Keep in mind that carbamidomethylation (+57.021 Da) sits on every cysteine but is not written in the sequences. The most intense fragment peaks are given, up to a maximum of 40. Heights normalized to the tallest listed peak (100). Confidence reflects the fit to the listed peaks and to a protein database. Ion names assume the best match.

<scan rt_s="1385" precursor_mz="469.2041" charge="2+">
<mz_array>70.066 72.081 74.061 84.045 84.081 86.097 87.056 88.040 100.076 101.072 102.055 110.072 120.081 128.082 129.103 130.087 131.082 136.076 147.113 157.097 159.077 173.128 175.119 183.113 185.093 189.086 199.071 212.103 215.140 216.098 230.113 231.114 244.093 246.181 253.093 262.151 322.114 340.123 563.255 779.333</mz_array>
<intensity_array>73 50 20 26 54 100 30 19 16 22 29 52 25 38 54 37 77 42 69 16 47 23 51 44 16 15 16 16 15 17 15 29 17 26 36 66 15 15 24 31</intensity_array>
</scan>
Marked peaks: 175.119 (y1), 262.151 (y2), 563.255 (y4), 779.333 (y6), 159.077 (b2), 131.082 (a2), 84.045 (imm. E-H2O), 88.040 (imm. D), 102.055 (imm. E)
Putative peptide: SASEWDSR
Assignment confidence: 0.98
PTMs: none; Elemental formula: C38H56N12O16; Precursor error: -0.1 ppm; Intensity explained: 27%; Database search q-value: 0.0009; Species: Caenorhabditis elegans

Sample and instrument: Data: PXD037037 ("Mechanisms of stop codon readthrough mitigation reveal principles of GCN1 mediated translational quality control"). Species listed for the study: Caenorhabditis elegans and Homo sapiens. Peptides were produced with trypsin as the protease. MS instrument: Q Exactive HF | fragmentation: HCD.